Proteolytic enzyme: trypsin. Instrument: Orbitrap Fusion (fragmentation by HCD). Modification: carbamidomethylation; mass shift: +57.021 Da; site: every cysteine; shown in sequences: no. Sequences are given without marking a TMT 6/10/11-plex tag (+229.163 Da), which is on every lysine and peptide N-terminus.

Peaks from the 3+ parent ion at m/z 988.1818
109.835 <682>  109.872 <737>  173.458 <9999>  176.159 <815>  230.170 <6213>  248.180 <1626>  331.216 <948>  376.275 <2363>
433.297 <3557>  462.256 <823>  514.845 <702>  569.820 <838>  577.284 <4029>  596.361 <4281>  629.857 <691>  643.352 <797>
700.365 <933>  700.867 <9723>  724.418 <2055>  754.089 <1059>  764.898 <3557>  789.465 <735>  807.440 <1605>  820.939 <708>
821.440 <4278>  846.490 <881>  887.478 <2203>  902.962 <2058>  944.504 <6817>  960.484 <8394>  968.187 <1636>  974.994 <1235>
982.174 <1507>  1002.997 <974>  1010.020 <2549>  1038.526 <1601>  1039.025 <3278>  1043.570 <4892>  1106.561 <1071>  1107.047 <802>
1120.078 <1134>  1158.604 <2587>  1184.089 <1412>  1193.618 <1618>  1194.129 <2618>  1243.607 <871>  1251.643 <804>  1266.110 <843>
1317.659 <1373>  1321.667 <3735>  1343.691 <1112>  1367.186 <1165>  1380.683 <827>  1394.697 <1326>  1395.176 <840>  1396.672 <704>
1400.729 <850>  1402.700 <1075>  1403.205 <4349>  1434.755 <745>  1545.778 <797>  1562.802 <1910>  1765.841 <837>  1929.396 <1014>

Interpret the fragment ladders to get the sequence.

The precursor sits at m/z 988.1818 with charge 3+, so the neutral mass is 2961.524 Da.

y ladder (C-terminus first), start = water + proton (19.018):
y1 376.275: +357.257 = K(+229.16)
y2 433.297: +57.022 = G
y3 596.361: +163.064 = Y
y4 724.418: +128.057 = Q
y5 887.478: +163.060 = Y
y6 944.504: +57.026 = G
y7 1043.570: +99.066 = V
y8 1158.604: +115.034 = D
y9 1321.667: +163.063 = Y
y10 1434.755: +113.088 = L/I
y11 1562.802: +128.047 = Q
What remains between the final y ion and the whole peptide (MH+)? 1399.73 = residues not identified by this step

Series: b; read from: N-terminus; start: a proton (1.007):
b1 331.216: +330.209 = T with the terminal +229.16
b2 462.256: +131.040 = M
b3 577.284: +115.028 = D
b ion 1400.729: +823.445 = residues not identified by this step

Putting the steps together: TMD<823.445>QLYDVGYQYGK. This is not a full sequence. Read L as L or I.

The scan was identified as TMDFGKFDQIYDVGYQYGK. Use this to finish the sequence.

823.445 Da is FGK[+229.1629]FD, whose residues add up to 823.443.
Total: 2961.519 Da calculated, 2961.524 Da from the precursor.

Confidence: 99%
Peaks accounted for: [(230.170, "cleaved tag"), (331.216, "b1"), (376.275, "y1"), (433.297, "y2"), (462.256, "b2"), (569.820, "b6^2+"), (577.284, "b3"), (596.361, "y3"), (643.352, "b7^2+"), (700.867, "b8^2+"), (724.418, "y4"), (764.898, "b9^2+"), (821.440, "b10^2+"), (887.478, "y5"), (902.962, "b11^2+"), (944.504, "y6"), (960.484, "b12^2+"), (982.174, "prec-18^3+"), (1010.020, "b13^2+"), (1038.526, "b14^2+"), (1039.025, "b14^2+ isotope"), (1043.570, "y7"), (1158.604, "y8"), (1184.089, "b16^2+"), (1193.618, "y16^2+"), (1194.129, "y16^2+ isotope"), (1321.667, "y9"), (1400.729, "b8"), (1434.755, "y10"), (1545.778, "y11-17"), (1562.802, "y11")]